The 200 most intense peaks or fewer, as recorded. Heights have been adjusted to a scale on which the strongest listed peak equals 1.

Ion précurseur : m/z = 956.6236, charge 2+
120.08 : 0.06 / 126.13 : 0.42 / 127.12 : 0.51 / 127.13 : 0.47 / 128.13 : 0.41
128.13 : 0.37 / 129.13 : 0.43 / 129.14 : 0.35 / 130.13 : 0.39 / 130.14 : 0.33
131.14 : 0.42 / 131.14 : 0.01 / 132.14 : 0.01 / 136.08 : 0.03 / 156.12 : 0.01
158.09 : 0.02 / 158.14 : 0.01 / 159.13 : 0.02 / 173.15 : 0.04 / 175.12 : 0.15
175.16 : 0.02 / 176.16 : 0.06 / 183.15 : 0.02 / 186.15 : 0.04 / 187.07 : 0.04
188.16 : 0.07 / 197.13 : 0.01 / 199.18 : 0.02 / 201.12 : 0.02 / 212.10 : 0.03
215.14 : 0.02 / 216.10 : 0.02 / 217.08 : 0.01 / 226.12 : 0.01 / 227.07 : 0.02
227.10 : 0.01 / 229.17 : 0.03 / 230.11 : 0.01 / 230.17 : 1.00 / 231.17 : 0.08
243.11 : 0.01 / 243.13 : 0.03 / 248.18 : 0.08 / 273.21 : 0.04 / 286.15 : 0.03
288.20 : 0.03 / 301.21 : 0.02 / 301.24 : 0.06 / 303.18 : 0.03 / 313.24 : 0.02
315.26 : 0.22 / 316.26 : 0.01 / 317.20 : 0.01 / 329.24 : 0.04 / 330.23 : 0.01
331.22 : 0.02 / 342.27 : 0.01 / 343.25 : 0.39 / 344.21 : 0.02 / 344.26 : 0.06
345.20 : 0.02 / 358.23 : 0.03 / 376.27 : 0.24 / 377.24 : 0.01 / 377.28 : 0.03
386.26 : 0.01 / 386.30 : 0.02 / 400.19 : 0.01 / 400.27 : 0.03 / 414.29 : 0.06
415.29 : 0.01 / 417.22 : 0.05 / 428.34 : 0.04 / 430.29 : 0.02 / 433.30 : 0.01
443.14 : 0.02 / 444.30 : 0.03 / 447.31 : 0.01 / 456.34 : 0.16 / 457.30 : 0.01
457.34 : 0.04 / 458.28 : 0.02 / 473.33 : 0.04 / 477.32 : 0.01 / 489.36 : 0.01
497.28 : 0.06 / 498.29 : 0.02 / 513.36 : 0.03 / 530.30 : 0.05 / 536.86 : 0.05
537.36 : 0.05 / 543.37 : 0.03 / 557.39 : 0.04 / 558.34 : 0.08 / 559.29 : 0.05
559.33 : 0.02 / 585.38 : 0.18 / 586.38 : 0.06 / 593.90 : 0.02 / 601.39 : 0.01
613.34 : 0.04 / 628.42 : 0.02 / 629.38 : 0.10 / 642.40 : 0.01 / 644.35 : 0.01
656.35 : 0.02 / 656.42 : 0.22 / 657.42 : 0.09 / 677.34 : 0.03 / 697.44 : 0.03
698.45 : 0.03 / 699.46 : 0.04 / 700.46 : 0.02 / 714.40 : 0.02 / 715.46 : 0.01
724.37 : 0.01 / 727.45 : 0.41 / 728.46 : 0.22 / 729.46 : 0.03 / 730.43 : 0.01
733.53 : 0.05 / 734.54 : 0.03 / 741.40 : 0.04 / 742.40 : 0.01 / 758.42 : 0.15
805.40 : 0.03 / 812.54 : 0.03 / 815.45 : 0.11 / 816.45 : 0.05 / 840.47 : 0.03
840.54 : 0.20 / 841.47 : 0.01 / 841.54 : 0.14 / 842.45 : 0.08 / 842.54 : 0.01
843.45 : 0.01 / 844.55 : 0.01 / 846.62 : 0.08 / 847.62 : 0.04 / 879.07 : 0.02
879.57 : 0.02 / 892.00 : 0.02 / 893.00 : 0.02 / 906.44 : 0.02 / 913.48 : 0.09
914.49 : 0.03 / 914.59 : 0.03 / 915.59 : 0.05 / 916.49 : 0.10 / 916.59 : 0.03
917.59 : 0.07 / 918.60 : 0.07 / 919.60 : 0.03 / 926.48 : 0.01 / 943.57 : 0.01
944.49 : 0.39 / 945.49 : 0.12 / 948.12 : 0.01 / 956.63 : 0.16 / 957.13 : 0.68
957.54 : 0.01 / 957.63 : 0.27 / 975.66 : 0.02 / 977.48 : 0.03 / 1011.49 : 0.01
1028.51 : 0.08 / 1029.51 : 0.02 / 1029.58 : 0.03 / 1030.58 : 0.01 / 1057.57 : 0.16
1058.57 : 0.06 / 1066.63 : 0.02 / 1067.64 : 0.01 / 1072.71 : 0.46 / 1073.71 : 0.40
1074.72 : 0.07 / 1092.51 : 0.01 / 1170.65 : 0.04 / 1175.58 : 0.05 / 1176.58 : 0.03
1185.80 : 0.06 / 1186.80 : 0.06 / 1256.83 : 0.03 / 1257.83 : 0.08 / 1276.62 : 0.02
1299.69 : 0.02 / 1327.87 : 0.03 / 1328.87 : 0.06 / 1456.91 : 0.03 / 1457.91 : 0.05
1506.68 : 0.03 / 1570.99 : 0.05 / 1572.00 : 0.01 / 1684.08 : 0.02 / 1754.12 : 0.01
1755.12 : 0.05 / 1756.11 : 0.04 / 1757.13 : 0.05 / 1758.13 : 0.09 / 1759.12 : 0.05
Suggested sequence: (tmt)-LLEAAIPELK(tmt)K(tmt) [confident, 99%]
Modified residues: a TMT 6/10/11-plex tag on the N-terminus, a TMT 6/10/11-plex tag on K10 and a TMT 6/10/11-plex tag on K11; Elemental formula: C81[13C]12H161N16[15N]3O22; Calculated mass: 1911.2377 Da; Protein match: Malate dehydrogenase, mitochondrial (Mdh2, Q9VEB1); Position in protein: 315-325; Protein's organism: Drosophila melanogaster; Neutral mass: 1911.233 Da; Order not fixed by the main ion series: none
Fragment assignments:
mz,ion
126.13,reporter
127.12,reporter
127.13,reporter
128.13,reporter
128.13,reporter
129.13,reporter
129.14,reporter
130.13,reporter
130.14,reporter
131.14,reporter
131.14,reporter
132.14,reporter isotope
230.17,tag ion
231.17,tag ion isotope
315.26,a1
316.26,a1 isotope
343.25,b1
344.26,b1 isotope
376.27,y1
377.28,y1 isotope
428.34,a2
456.34,b2
457.34,b2 isotope
536.86,y5++
537.36,y5++ isotope
557.39,a3
585.38,b3
586.38,b3 isotope
628.42,a4
656.42,b4
657.42,b4 isotope
697.44,internal-PELK(tmt)
698.45,internal-PELK(tmt) isotope
699.46,a5
700.46,a5 isotope
727.45,b5
728.46,b5 isotope
729.46,b5 2nd isotope
733.53,y2
734.54,y2 isotope
812.54,a6
840.54,b6
841.54,b6 isotope
842.54,b6 2nd isotope
846.62,y3
847.62,y3 isotope
956.63,precursor++
975.66,y4
1066.63,b8
1067.64,b8 isotope
1072.71,y5
1073.71,y5 isotope
1074.72,y5 2nd isotope
1185.80,y6
1186.80,y6 isotope
1256.83,y7
1327.87,y8
1328.87,y8 isotope
1456.91,y9
1457.91,y9 isotope
Further peaks fit a co-eluting peptide: (tmt)-LTNAEGELLEDDTFDATQM(ox)LNQR [z=3] - y1 175.12, y2 303.18, y3 417.22, b2 444.30, y4 530.30, b3 558.34, b4 629.38, y5 677.34, b5 758.42, y6 805.40, b6 815.45, y7 906.44, b7 944.49, y8 977.48, b8 1057.57, y9 1092.51, b9 1170.65, b10 1299.69

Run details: Sample source (organism): Drosophila melanogaster. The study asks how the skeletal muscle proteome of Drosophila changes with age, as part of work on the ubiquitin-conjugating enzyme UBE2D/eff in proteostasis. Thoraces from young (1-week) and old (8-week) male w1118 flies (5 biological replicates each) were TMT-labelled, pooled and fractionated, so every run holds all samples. Sample details: run type: fraction series; strain: w1118; material: thorax (skeletal muscle), male; mixed conditions: age 1 week and 8 weeks; fraction: 6. The peptides result from digestion with trypsin. The instrument in this experiment was Orbitrap Fusion; ions were fragmented by HCD.